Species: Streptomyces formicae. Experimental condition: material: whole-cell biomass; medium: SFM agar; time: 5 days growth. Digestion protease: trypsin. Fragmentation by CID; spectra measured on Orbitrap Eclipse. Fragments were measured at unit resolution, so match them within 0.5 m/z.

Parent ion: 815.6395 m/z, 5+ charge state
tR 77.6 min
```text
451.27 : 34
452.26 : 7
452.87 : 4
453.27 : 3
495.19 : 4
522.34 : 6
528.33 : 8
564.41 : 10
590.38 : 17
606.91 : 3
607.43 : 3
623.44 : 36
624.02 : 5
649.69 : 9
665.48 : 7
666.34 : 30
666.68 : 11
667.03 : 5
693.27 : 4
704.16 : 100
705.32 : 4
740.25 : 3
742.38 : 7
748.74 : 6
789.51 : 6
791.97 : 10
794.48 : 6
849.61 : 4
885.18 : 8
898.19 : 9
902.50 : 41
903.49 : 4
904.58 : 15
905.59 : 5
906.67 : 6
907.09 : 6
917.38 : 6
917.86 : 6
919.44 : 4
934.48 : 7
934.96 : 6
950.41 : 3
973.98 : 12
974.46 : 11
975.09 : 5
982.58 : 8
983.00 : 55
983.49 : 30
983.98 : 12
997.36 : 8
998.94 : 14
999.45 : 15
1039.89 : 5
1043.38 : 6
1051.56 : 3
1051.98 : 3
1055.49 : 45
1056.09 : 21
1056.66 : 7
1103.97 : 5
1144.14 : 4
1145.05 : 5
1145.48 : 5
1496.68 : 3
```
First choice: (tmtpro)-TDAATATDK(tmtpro)VDAVEIPDDQNAVASYPAATLK(tmtpro)
Assignment confidence: 0.90
Mods: a TMTpro tag on the N-terminus, a TMTpro tag on K9 and a TMTpro tag on K31
Precursor mass error: -0.4 ppm
Intensity explained: 32%
Bond coverage: 11 of 30
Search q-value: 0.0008
Protein match: Molybdenum ABC transporter, periplasmic molybdenum-binding protein ModA (KY5_2512c, A0A291Q6W7)
Protein positions: 203-233
Protein's organism: Streptomyces formicae
Precursor neutral mass: 4073.161 Da
Stretches of unproven order: T1-D8, V13-E14, P16-Y25, P26-A28
Assigned peaks:
| m/z | ion |
|---|---|
| 451.27 | y1 |
| 452.26 | y1+i |
| 452.87 | y6^2 |
| 564.41 | y2 |
| 665.48 | y3 |
| 742.38 | b9^2 |
| 789.51 | y5-18 |
| 791.97 | b10^2 |
| 849.61 | b11^2 |
| 885.18 | b12^2 |
| 904.58 | y6 |
| 905.59 | y6+i |
| 973.98 | y16-18^2 |
| 983.00 | y16^2 |
| 999.45 | b14^2 |
| 1051.56 | b8 |
| 1055.49 | b15^2 |